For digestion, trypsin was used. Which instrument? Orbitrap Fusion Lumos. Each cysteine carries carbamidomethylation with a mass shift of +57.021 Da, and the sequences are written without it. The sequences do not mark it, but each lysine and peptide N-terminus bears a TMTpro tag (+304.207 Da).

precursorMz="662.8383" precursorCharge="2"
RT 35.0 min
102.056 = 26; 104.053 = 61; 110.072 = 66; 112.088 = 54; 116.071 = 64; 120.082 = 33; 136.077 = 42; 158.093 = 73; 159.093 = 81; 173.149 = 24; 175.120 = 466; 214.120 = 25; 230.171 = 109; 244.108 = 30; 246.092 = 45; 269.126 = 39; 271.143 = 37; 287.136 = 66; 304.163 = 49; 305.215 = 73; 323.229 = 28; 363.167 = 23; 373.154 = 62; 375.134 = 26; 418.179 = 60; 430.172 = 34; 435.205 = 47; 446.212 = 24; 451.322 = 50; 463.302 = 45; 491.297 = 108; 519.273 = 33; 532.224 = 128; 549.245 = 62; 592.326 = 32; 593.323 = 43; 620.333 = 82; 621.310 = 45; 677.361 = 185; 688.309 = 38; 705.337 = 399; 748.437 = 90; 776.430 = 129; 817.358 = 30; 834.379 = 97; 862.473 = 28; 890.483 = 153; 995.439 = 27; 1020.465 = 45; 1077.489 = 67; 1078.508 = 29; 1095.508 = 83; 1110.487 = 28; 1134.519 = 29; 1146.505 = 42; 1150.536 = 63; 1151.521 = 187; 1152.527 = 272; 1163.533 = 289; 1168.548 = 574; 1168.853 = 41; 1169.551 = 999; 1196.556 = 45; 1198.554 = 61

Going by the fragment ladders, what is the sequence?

The precursor, m/z 662.8383 with charge state 2+, has neutral mass 1323.662 Da.

The y-ion series, read from the C-terminus, with a start of 19.018 (water plus a proton):
y1 175.120: +156.102 = R
y2 304.163: +129.043 = E
y3 435.205: +131.042 = M
y4 549.245: +114.040 = N
y ion 705.337: +156.092 = maybe R, or G + V; order not shown
y ion 834.379: +129.042 = E
Between the last y ion and the whole peptide (MH+): 490.29 = W with the terminal +304.21

The b series goes from the N-terminus, and its starting value is a proton (1.007):
b1 491.297: +490.290 = W with the terminal +304.21
b2 620.333: +129.036 = E
b3 677.361: +57.028 = G
b4 776.430: +99.069 = V
b5 890.483: +114.053 = N
Mass difference, last b ion to MH+ minus H2O: 416.18 = residues not identified by this step

This spectrum was matched to WEGVNMER, which has a computed mass of 1323.657 Da.

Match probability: 0.99
Interpreted peaks:
175.120 y1
304.163 y2
435.205 y3
549.245 y4
705.337 y6
834.379 y7
491.297 b1
620.333 b2
677.361 b3
776.430 b4
890.483 b5
158.093 y1-17
287.136 y2-17
418.179 y3-17
532.224 y4-17
688.309 y6-17
817.358 y7-17
463.302 a1
748.437 a4
862.473 a5
271.143 int GVN
375.134 int NME
102.056 E immonium
104.053 M immonium
112.088 R-17 immonium
159.093 W immonium
305.215 tag ion